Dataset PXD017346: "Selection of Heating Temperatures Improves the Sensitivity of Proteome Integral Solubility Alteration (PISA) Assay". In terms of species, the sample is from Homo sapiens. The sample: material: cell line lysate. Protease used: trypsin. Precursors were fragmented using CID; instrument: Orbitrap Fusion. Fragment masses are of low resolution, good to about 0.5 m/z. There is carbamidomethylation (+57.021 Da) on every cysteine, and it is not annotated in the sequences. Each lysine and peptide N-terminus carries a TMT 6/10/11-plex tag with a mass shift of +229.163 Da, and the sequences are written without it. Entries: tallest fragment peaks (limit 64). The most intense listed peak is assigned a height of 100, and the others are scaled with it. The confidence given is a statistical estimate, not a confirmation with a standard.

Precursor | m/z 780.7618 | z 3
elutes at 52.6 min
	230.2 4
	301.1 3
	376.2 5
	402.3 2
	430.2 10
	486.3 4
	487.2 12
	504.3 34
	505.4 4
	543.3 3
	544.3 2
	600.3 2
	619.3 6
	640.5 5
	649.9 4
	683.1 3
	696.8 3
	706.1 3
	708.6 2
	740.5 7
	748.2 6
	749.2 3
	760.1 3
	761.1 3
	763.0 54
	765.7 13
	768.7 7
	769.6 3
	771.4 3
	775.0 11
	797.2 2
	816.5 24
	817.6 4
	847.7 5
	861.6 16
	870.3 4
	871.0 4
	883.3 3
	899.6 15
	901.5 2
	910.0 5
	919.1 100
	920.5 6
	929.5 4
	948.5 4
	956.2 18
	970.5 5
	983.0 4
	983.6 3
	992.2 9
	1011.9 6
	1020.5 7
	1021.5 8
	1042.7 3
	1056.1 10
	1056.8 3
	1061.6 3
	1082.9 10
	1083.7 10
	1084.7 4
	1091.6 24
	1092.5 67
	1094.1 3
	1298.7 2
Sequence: AELGTDLLSQLSLEDQK with a sodium ion in place of a proton (+21.982 Da); the site is not settled - 0.90
Observed mass: 2339.264 Da
Assignments:
	230.2 4 <none>
	301.1 3 <b1>
	376.2 5 <y1>
	402.3 2 <a2>
	430.2 10 <b2>
	486.3 4 <none>
	487.2 12 <none>
	504.3 34 <y2>
	505.4 4 <y2 M+1>
	543.3 3 <b3>
	544.3 2 <none>
	600.3 2 <b4>
	619.3 6 <y3>
	640.5 5 <none>
	649.9 4 <y9(2+)>
	683.1 3 <none>
	696.8 3 <none>
	706.1 3 <none>
	708.6 2 <none>
	740.5 7 <none>
	748.2 6 <none>
	749.2 3 <none>
	760.1 3 <none>
	761.1 3 <none>
	763.0 54 <y11(2+)>
	765.7 13 <none>
	768.7 7 <none>
	769.6 3 <none>
	771.4 3 <none>
	775.0 11 <parent-H2O(3+)>
	797.2 2 <none>
	816.5 24 <b6>
	817.6 4 <b6 M+1>
	847.7 5 <none>
	861.6 16 <b14(2+)>
	870.3 4 <none>
	871.0 4 <y13(2+)>
	883.3 3 <none>
	899.6 15 <y14(2+)>
	901.5 2 <a7>
	910.0 5 <b15-H2O(2+)>
	919.1 100 <b15(2+)>
	920.5 6 <none>
	929.5 4 <b7>
	948.5 4 <none>
	956.2 18 <y15(2+)>
	970.5 5 <y6>
	983.0 4 <none>
	983.6 3 <none>
	992.2 9 <none>
	1011.9 6 <none>
	1020.5 7 <y16(2+)>
	1021.5 8 <none>
	1042.7 3 <b8>
	1056.1 10 <none>
	1056.8 3 <none>
	1061.6 3 <none>
	1082.9 10 <none>
	1083.7 10 <none>
	1084.7 4 <none>
	1091.6 24 <none>
	1092.5 67 <none>
	1094.1 3 <none>
	1298.7 2 <y9>